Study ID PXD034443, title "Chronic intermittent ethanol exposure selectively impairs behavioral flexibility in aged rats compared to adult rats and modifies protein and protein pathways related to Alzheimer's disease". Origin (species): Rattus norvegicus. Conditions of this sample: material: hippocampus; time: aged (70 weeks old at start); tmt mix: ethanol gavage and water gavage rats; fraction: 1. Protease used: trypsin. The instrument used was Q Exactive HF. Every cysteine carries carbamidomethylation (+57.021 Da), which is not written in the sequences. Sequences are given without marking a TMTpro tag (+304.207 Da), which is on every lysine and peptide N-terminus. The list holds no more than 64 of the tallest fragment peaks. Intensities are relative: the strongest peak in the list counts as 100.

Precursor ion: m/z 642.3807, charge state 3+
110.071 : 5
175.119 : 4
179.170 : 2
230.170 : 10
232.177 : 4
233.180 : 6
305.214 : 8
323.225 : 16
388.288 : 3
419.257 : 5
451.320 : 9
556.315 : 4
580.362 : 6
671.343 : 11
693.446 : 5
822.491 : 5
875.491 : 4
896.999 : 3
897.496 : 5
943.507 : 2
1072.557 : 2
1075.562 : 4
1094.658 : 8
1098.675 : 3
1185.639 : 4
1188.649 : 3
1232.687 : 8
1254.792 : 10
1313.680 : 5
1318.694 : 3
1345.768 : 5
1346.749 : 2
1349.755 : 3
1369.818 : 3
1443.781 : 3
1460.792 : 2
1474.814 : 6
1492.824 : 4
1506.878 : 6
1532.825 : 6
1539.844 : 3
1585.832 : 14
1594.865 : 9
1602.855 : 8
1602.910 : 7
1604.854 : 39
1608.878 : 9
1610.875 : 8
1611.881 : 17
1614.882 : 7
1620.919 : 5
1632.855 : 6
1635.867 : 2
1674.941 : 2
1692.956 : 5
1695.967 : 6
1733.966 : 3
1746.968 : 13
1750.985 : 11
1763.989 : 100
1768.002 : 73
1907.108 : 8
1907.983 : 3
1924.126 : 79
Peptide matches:
1. NHDKEIEK (0.90)
Modifications: only the fixed ones
Theoretical neutral mass: 1924.1200 Da
Share of listed intensity explained: 15%
Protein match: Exocyst complex component 6 (Exoc6, O54923)
Protein positions: 57-64
Annotated peaks: 671.343 b3+, 1254.792 y5+, 451.320 y1+, 305.214 tag ion, 1232.687 b5+, 580.362 y2+, 1474.814 b7+, 1506.878 y7+, 1345.768 b6+, 419.257 b1+, 110.071 immonium H, 822.491 y4+, 693.446 y3+, 556.315 b2+, 1369.818 y6+